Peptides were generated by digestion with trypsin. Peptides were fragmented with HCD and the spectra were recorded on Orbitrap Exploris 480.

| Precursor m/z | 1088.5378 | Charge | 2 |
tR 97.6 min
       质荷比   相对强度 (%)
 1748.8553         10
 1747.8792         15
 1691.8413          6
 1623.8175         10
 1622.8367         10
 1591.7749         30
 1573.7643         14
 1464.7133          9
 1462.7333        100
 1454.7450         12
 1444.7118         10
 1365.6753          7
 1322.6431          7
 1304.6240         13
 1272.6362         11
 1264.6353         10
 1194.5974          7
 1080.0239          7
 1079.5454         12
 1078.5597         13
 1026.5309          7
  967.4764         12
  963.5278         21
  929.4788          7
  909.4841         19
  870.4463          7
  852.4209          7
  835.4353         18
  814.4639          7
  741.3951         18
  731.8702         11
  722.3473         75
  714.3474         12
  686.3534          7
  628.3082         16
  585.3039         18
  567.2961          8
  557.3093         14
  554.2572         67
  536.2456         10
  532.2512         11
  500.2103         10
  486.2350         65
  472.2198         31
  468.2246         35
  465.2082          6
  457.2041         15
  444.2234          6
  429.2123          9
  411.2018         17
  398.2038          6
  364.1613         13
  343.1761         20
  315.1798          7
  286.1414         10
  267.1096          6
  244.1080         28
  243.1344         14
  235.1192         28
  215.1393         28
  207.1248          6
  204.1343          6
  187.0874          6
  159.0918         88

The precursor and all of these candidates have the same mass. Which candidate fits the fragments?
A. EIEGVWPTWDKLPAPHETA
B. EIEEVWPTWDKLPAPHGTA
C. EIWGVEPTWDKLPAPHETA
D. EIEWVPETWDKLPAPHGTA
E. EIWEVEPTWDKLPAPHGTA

Choice C, EIWGVEPTWDKLPAPHETA.

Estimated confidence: confident, 99%
Annotated peaks: immonium W (159.0918) | internal PH-CO (207.1248) | a2+ (215.1393) | internal PH (235.1192) | b2+ (243.1344) | internal WG (244.1080) | internal HE (267.1096) | internal GVE (286.1414) | internal WGV (343.1761) | internal PHE (364.1613) | b3-H2O+ (411.2018) | b3+ (429.2123) | y4+ (457.2041) | internal PHET (465.2082) | b4-H2O+ (468.2246) | internal WGVE (472.2198) | b4+ (486.2350) | internal PAPHE (532.2512) | y5-H2O+ (536.2456) | y5+ (554.2572) | a5+ (557.3093) | b5-H2O+ (567.2961) | b5+ (585.3039) | internal PTWDK (628.3082) | a6+ (686.3534) | b6+ (714.3474) | y7+ (722.3473) | y13++ (731.8702) | internal PTWDKL (741.3951) | y8+ (835.4353) | y9+ (963.5278) | y17++ (967.4764) | y10+ (1078.5597) | precursor-NH3++ (1080.0239) | y11+ (1264.6353) | y12+ (1365.6753) | y13-H2O+ (1444.7118) | b12+ (1454.7450) | y13+ (1462.7333) | y14-H2O+ (1573.7643) | y14+ (1591.7749) | b14+ (1622.8367) | y16+ (1747.8792)